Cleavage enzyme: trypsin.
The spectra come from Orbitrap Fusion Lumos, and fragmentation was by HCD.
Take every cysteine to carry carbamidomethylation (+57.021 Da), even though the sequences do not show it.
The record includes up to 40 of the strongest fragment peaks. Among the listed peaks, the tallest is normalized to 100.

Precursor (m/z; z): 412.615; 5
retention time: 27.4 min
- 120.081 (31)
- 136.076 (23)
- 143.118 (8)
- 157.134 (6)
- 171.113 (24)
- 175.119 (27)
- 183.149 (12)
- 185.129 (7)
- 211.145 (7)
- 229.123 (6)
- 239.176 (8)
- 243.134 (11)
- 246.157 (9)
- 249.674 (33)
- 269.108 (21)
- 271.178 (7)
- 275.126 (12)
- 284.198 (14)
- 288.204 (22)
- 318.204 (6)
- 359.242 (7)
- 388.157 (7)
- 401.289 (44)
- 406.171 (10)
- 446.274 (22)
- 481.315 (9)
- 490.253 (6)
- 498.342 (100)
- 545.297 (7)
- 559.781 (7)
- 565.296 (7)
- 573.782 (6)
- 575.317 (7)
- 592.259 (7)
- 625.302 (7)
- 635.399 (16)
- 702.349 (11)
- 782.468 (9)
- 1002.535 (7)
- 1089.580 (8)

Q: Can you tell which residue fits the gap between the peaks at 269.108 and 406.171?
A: The two peaks differ by 137.063; this matches histidine (H), residue mass 137.059.

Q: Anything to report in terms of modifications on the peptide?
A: Negative.

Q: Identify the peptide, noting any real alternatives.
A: MHHQSVLHSGYFHPLLR
ID confidence: 99%

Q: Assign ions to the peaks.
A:
y4: 498.342
y3: 401.289
y4++: 249.674
F immonium: 120.081
y1: 175.119
Y immonium: 136.076
y2: 288.204
b2: 269.108
y5: 635.399
int HH: 275.126
int PL-CO: 183.149
b3: 406.171
y4-NH3: 481.315
y6: 782.468
y9: 1089.580
b3-H2O: 388.157
y9++: 545.297
y2-NH3: 271.178
int PL: 211.145
y5++: 318.204

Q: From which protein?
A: Delta-aminolevulinic acid dehydratase (Alad, P10518), residues 1 to 17.